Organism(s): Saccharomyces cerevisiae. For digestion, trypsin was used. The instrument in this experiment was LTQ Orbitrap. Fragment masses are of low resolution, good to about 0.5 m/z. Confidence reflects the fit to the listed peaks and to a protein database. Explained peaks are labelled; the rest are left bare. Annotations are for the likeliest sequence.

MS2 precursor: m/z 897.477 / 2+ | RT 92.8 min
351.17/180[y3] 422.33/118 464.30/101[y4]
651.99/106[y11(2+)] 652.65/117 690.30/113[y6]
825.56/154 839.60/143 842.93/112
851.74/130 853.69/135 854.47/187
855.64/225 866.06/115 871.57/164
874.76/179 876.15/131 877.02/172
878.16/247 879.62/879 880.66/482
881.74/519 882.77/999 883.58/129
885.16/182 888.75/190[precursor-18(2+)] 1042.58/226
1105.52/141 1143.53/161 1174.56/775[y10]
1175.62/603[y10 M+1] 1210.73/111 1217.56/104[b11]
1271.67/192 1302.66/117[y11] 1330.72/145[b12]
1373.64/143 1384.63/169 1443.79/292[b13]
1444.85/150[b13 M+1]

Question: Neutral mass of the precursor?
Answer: Mass (neutral) 1792.939 Da, computed as (m/z − 1.00728) × 2.

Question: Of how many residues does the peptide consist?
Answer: Number of residues: 16.

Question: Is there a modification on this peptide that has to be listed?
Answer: Yes, this peptide has carbamidomethylation on C8.

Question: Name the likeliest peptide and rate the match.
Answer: SSTSEKPC[Carbamidomethyl]NILLIFGK (99%)

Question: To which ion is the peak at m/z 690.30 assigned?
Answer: Peak at m/z 690.30, assigned y6: the last 6 residues (LLIFGK), charge 1+.

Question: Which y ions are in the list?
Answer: y3, y4, y6, y10 and y11.